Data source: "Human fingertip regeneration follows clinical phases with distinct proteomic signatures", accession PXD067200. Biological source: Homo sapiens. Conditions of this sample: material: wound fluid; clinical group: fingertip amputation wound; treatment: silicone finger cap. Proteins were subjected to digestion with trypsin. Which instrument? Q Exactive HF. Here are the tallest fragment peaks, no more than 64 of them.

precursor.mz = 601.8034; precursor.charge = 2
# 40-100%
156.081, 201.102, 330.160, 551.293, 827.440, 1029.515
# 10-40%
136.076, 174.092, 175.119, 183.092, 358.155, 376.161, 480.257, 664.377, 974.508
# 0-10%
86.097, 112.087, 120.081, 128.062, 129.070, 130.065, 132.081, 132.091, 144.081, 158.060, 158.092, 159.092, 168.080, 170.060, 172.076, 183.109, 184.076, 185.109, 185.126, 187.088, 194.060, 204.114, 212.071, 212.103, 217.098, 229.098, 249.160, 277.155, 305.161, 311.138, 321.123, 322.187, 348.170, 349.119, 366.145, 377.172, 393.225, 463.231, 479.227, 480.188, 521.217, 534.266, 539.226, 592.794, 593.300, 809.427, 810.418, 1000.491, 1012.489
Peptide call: [+42.0106]-WFYIASAFR
How sure: 0.85
Calculated mass: 1201.5920 Da; Error: +0.2 ppm; Explained intensity: 52%; Cleavages seen: 8 of 8; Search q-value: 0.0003
Fragment annotation: 86.097 is imm(L/I) | 112.087 is imm(R-17) | 120.081 is imm(F) | 136.076 is imm(Y) | 158.092 is y1-17 | 159.092 is imm(W) | 175.119 is y1 | 201.102 is a1 | 229.098 is b1 | 249.160 is internal-YI-28 | 277.155 is internal-YI | 305.161 is y2-17 | 311.138 is internal-FY | 322.187 is y2 | 348.170 is a2 | 358.155 is b2-18 | 376.161 is b2 | 393.225 is y3 | 463.231 is y4-17 | 480.257 is y4 | 521.217 is b3-18 | 534.266 is y5-17 | 539.226 is b3 | 551.293 is y5 | 592.794 is parent-18(2+) | 593.300 is parent-18(2+) iso1 | 664.377 is y6 | 809.427 is y7-18 | 810.418 is y7-17 | 827.440 is y7 | 974.508 is y8